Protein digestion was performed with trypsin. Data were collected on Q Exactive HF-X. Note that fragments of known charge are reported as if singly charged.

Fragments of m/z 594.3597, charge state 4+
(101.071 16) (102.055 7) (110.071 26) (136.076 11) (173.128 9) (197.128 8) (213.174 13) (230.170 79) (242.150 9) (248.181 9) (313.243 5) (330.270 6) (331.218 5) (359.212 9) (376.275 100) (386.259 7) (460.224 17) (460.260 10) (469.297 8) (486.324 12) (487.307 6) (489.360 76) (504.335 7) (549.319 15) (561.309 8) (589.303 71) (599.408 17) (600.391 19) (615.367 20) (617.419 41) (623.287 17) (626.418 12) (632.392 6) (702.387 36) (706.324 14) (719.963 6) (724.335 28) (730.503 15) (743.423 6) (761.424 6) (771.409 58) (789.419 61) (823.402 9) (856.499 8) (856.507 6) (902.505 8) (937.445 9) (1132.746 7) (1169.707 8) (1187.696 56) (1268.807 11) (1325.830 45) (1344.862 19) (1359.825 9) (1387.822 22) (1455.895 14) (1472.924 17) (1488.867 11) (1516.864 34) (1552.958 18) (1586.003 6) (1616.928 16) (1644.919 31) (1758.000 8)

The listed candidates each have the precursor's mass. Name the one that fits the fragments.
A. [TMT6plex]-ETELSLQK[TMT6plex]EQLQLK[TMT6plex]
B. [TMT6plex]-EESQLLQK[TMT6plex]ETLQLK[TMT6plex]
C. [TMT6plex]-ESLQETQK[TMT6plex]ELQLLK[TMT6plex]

Answer: A ([TMT6plex]-ETELSLQK[TMT6plex]EQLQLK[TMT6plex]). In terms of matched b and y ions, the counts are 17 for A, 7 for B and 5 for C.

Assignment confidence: near certain
Identified fragments: y(1) 376.275 | y(2) 489.360 | y(3) 617.419 | y(4) 730.503 | y(7) 1344.862 | y(8) 1472.924 | y(9) 1586.003 | b(1) 359.212 | b(2) 460.260 | b(3) 589.303 | b(4) 702.387 | b(5) 789.419 | b(6) 902.505 | b(8) 1387.822 | b(9) 1516.864 | b(10) 1644.919 | b(11) 1758.000 | y(3)-H2O 599.408 | y(3)-NH3 600.391 | y(8)-NH3 1455.895 | b(5)-H2O 771.409 | a(1) 331.218 | a(3) 561.309 | a(5) 761.424 | a(8) 1359.825 | a(9) 1488.867 | a(10) 1616.928 | internal LQ 242.150 | internal K[TMT6plex]E-H2O 469.297 | internal QK[TMT6plex] 486.324 | internal K[TMT6plex]E 487.307 | internal QK[TMT6plex]E 615.367 | internal QK[TMT6plex]EQ 743.423 | Imm-Q 101.071 | Imm-E 102.055 | whole tag 230.170